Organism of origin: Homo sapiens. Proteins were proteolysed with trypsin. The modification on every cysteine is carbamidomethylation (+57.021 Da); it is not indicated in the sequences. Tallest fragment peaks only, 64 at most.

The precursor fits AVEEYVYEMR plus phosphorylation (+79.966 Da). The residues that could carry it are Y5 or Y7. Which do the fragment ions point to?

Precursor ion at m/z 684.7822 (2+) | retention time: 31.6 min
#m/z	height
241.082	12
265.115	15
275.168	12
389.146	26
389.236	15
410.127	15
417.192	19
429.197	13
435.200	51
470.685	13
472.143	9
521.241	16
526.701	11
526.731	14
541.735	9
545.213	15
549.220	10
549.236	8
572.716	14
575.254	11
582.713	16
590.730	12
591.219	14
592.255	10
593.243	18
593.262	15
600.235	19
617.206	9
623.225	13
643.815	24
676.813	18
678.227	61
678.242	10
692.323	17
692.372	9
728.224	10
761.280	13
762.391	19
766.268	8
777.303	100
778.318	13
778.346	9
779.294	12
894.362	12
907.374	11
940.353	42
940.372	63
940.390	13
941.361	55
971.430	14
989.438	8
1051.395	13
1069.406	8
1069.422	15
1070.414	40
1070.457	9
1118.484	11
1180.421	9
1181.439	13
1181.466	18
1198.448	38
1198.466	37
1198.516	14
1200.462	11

Y7 carries the modification: AVEEYVY[Phospho]EMR. Placement on Y7 fits y5^2 at 389.146, y4 at 678.227 and y5 at 777.303; placement on Y5 does not.

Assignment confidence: 99%
Interpreted peaks: 389.146 is y5^2; 417.192 is y3-H2O; 429.197 is b4; 435.200 is y3; 470.685 is y6^2; 526.701 is y7-NH3^2; 590.730 is y8-H2O^2; 591.219 is y8-NH3^2; 592.255 is b5; 678.227 is y4; 777.303 is y5; 940.372 is y6; 1051.395 is y7-H2O; 1069.406 is y7; 1180.421 is y8-H2O; 1181.439 is y8-NH3; 1198.448 is y8